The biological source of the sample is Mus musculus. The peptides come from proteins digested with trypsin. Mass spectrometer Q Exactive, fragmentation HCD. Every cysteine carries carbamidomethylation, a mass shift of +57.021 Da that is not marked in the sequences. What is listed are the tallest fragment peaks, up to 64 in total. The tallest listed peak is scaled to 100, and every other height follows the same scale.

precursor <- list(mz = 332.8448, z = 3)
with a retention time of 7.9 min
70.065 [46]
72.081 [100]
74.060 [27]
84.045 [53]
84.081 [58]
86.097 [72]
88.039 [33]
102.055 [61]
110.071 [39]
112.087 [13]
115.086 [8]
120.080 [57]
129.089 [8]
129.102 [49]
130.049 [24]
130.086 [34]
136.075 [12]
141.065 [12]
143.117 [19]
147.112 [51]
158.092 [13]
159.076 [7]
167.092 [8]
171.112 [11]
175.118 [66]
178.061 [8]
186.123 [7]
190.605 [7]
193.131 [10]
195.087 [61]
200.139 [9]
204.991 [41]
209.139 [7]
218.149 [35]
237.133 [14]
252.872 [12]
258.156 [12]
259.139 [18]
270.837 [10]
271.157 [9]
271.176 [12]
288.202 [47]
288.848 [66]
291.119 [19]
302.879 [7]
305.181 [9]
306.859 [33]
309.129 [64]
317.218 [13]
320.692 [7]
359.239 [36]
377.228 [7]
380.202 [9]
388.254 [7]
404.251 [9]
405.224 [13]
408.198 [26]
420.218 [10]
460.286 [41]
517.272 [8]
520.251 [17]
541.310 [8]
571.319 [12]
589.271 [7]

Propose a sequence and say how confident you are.
GHNVETALR
Estimated confidence: 0.99

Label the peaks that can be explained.
72.081 immonium V
74.060 immonium T
84.045 immonium E-H2O
86.097 immonium L/I
102.055 immonium E
110.071 immonium H
112.087 immonium R-NH3
158.092 y1-NH3+
167.092 a2+
175.118 y1+
195.087 b2+
271.176 y2-NH3+
288.202 y2+
291.119 b3-H2O+
309.129 b3+
359.239 y3+
380.202 a4+
408.198 b4+
460.286 y4+
571.319 y5-H2O+

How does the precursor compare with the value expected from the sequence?
The theoretical m/z is 332.8456, which gives an error of -2.3 ppm.

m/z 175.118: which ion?
The ion at m/z 175.118 is y1+, corresponding to the last residue (R), charge 1+.

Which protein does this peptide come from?
Heat shock 70 kDa protein 12B (Hspa12b, Q9CZJ2), residues 423 to 431.